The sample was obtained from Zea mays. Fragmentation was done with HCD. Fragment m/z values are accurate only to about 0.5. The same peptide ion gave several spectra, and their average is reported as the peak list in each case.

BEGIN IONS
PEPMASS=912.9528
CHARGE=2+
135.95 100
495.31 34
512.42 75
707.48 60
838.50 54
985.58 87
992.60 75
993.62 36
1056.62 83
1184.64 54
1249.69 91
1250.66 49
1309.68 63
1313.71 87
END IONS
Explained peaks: b5-NH3 495.31, b5 512.42, y7 707.48, y8 838.50, y9 985.58, y10 1056.62, y11 1184.64, y12 1313.71
Peptide: NAINVEQAFMAM[Oxidation]AASIK
Certainty: fairly confident, 85%
Stretches of unproven order: N1-V5, A11-K17